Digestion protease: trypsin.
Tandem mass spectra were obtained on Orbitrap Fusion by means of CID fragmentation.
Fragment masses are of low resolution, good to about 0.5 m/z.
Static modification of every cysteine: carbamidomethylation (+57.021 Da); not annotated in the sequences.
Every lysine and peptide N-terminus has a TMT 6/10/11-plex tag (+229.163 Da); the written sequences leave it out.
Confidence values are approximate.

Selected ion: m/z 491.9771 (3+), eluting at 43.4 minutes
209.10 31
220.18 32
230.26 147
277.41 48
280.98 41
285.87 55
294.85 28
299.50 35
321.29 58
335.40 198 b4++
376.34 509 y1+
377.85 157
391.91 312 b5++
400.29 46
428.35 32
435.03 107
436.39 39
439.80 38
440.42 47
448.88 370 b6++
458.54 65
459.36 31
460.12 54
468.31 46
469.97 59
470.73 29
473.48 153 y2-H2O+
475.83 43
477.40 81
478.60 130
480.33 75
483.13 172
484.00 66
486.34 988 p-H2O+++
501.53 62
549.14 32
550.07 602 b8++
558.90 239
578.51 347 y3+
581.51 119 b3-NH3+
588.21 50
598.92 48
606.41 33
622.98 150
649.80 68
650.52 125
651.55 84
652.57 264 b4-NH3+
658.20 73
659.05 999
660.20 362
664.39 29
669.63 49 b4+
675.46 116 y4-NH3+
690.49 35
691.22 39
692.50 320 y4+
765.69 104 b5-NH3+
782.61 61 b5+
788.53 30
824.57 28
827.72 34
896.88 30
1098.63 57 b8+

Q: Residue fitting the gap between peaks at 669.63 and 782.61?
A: The separation is 112.98, consistent with leucine or isoleucine (L/I) at residue mass 113.08.

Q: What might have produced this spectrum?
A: RLVALNSDK
Confidence in the match: secure

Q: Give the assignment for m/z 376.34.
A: Peak m/z 376.34 -> y1+: the last residue (K), charge 1+.

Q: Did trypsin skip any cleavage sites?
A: n = 1; after R1.

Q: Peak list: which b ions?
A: b4, b5, b6 and b8.

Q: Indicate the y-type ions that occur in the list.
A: y1, y3 and y4.